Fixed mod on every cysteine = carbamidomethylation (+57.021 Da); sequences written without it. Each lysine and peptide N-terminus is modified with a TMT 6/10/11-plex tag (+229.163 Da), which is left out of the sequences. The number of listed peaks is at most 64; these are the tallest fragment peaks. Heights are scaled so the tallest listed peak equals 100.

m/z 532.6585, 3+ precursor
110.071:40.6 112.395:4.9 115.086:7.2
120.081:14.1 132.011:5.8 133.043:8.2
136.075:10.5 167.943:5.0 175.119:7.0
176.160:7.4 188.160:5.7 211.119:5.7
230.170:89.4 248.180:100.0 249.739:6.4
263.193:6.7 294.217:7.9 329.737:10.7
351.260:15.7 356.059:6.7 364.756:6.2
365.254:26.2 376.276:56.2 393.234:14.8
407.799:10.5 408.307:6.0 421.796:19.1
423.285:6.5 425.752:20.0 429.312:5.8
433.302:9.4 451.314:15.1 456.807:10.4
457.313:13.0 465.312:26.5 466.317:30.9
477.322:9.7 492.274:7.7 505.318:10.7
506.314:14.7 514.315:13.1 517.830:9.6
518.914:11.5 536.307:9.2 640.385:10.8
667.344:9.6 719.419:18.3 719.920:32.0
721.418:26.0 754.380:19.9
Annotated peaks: 376.28 -> y1 +K | 536.31 -> y2 +C | 667.34 -> y3 +M | 754.38 -> y4 +S | 294.22 -> b1^2 +K | 329.74 -> b2^2 +A | 365.25 -> b3^2 +A | 421.80 -> b4^2 +L | 465.31 -> b5^2 +S | 133.04 -> immonium C(cam) | 230.17 -> intact tag
Putative IDs:
  KAALSMCK 0.99
Mods: only the fixed ones | Molecular formula: C61[13C]12H129N14[15N]3O17S2 | Bonds covered: 7 of 7 | Source protein: Prostaglandin-H2 D-isomerase (PTGDS, P41222) | Location: 59-66 | Precursor neutral mass: 1594.954 Da

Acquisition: The material is from Homo sapiens. Vitreous lysed with protease and phosphatase inhibitors, acetone-precipitated, trypsin-digested, TMT-labelled, high-pH RP fractionated into 9 fractions, IMAC phosphopeptide enrichment; nanoLC-MS/MS on Orbitrap Exploris 480 with FAIMS, DDA HCD. Proteins were cut into peptides with trypsin. Tandem mass spectra were obtained on Orbitrap Exploris 480 by means of HCD fragmentation.